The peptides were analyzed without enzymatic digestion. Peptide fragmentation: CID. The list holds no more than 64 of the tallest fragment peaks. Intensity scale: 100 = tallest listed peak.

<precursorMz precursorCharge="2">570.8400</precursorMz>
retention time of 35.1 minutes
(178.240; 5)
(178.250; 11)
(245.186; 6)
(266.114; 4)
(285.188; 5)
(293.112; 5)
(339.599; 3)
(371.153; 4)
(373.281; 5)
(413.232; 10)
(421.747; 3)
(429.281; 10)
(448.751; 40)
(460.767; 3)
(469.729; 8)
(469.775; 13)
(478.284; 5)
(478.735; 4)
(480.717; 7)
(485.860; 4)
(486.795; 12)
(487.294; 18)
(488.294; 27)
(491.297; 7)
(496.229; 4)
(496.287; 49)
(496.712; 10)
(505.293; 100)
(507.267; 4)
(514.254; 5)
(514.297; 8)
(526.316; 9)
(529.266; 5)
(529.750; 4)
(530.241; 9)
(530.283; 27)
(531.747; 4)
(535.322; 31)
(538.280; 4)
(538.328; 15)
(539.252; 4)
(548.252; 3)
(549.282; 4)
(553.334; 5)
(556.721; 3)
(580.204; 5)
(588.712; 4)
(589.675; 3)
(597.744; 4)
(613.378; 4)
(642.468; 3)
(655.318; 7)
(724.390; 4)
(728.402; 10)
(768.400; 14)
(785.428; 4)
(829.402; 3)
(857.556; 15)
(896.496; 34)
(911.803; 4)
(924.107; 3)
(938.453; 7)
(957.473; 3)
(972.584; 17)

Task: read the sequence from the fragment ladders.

With m/z 570.8400 and charge 2+, the precursor has a neutral mass of 1139.665 Da.

For the y series, read from the C-terminus and start from water plus a proton (19.018):
y2 245.186: +226.168 = maybe L/I + L/I
y3 373.281: +128.095 = K
y5 642.468: +269.187 = a gap that could be L/I + R
y7 857.556: +215.088 = a gap that could be N + T, or Q + S
y8 972.584: +115.028 = D
Subtract the last y ion from the whole peptide (MH+): 168.09 = a gap that could be A + P

We read the b series from the N-terminus, starting from a proton (1.007):
b 371.153: +370.146 = unidentified residues
b 655.318: +284.165 = a gap that could be Q + R
b 768.400: +113.082 = L/I
b 896.496: +128.096 = K
Subtract the last b ion from the whole peptide (MH+, less water): 226.17 = maybe L/I + L/I

Given the precursor mass, the b ion at 371.153 and the y ion at 857.556 break bonds that are 87.03 apart: S
Given the precursor mass, the b ion at 371.153 and the y ion at 642.468 break bonds that are 128.06 apart: Q
Given the precursor mass, the b ion at 655.318 and the y ion at 642.468 break bonds that are 156.11 apart: R

Result: [168.09]DSQRLK[226.168], incomplete where a mass is shown. Each L may be isoleucine.

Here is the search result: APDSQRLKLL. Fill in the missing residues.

The gap of 168.09 is AP, calculated 168.090.
The gap of 226.168 is LL, calculated 226.168.
The peptide's calculated mass is 1139.666 Da.

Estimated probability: 99%
Marked peaks: 245.186 y2+, 266.114 b3-H2O+, 371.153 b4+, 373.281 y3+, 429.281 y7++, 448.751 b8++, 478.284 y8-NH3++, 486.795 y8++, 496.287 b9-H2O++, 505.293 b9++, 526.316 y9-H2O++, 535.322 y9++, 642.468 y5+, 655.318 b6+, 768.400 b7+, 857.556 y7+, 896.496 b8+, 972.584 y8+